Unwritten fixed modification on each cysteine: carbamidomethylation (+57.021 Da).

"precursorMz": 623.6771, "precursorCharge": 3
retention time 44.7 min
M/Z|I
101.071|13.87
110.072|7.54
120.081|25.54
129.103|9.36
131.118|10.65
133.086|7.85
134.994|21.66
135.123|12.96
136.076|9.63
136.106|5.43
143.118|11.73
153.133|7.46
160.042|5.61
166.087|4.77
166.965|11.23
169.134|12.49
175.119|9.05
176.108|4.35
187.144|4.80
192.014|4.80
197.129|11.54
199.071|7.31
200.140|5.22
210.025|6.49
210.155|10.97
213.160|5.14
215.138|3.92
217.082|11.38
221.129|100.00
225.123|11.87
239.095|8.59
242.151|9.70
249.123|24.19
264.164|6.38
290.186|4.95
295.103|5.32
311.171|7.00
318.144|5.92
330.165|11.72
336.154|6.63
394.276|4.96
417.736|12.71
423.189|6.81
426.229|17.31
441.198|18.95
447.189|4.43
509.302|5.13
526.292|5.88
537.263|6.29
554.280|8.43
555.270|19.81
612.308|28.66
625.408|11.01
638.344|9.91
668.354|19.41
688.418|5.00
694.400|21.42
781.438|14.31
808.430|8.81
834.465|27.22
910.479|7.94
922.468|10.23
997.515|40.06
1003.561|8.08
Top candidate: K(+6)NAEYPVNLPVEDIQK(+6) (0.99)
PTMs: a heavy SILAC label on K1 and a heavy SILAC label on K16
Formula: C71[13C]12H133N21O27
Theoretical neutral mass: 1868.0082 Da
Mass error: +0.7 ppm
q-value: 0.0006
Source protein: MORC family CW-type zinc finger protein 3 (Morc3, F7BJB9)
Location: 389-404
Organism: Mus musculus
Peak labels: [(101.071, "immonium Q"), (135.123, "y1-H2O"), (136.076, "immonium Y"), (136.106, "y1-NH3"), (153.133, "y1"), (225.123, "b4++"), (264.164, "y2-NH3"), (394.276, "y3"), (417.736, "y7++"), (509.302, "y4"), (612.308, "b5"), (638.344, "y5"), (808.430, "b7"), (834.465, "y7"), (922.468, "b8")]

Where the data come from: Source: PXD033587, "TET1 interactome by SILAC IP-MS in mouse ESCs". The sample was obtained from Mus musculus. FLAG immunoprecipitation, SDS elution, SDS-PAGE with 5-7 gel slices per lane, trypsin digestion; nano reverse-phase C18 LC, LTQ-Orbitrap Velos with CID; SILAC light versus heavy (Lys6 or Lys8/Arg10) label swap. The sample: material: embryonic stem cells; silac mix: Tet1 FLAG IP (light) vs empty vector IP (heavy). The proteins were cleaved with trypsin. Instrument: LTQ Orbitrap Velos, HCD.